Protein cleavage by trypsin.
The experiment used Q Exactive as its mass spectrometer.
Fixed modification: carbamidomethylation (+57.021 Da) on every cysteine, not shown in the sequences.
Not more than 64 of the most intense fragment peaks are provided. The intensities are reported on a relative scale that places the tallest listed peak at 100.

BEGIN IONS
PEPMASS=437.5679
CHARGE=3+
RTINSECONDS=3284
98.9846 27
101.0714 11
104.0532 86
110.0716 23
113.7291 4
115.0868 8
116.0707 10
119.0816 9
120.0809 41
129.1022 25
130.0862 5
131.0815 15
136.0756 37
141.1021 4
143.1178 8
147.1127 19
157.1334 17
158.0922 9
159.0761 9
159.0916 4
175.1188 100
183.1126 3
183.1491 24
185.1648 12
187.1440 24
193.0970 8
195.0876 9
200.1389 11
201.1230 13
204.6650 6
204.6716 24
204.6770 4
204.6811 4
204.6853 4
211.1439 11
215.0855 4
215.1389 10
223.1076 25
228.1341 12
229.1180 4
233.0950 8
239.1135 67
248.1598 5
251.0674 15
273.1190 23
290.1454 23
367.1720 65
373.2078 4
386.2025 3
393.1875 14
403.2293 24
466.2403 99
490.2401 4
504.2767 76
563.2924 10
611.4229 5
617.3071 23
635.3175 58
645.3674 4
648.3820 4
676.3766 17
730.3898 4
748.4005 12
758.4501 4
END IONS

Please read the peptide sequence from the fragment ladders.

Neutral mass 1309.682 Da (precursor m/z 437.5679, 3+).

y ladder as read from the C-terminus, with water plus a proton (19.018) as the base:
y1 175.1188: +156.1010 = R
y2 290.1454: +115.0266 = D
y3 403.2293: +113.0839 = L/I
y4 504.2767: +101.0474 = T
y5 635.3175: +131.0408 = M
y6 748.4005: +113.0830 = L/I
Remainder from the last y ion to MH+: 562.29 = a gap, left open

b series, read from the N-terminus, starting from a proton (1.007):
b2 239.1135: +238.1062 = a gap consistent with H + T
b3 367.1720: +128.0585 = Q
b4 466.2403: +99.0683 = V
b5 563.2924: +97.0521 = P
b6 676.3766: +113.0842 = L/I

Together the steps give <238.1062>QVPLMTLDR, with each open stretch written as its mass. L = Leu or Ile.

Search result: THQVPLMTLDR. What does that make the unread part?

The gap of 238.1062 is TH, calculated 238.107.
Calculated mass 1309.681 Da; observed 1309.682 Da.

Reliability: 99%
Fragment annotation: 175.12 y1, 466.24 b4, 104.05 immonium M, 504.28 y4, 239.11 b2, 367.17 b3, 635.32 y5, 187.14 internal TL-CO, 403.23 y3, 183.15 internal PL-CO, 110.07 immonium H, 273.12 y2-NH3, 617.31 y5-H2O, 290.15 y2, 676.38 b6, 201.12 internal LD-CO, 228.13 internal QV, 748.40 y6, 200.14 internal QV-CO, 211.14 internal PL, 101.07 immonium Q, 563.29 b5, 215.14 internal TL, 158.09 y1-NH3, 233.10 internal MT, 229.12 internal LD, 730.39 y6-H2O, 648.38 a6, 215.09 internal MT-H2O, 386.20 y3-NH3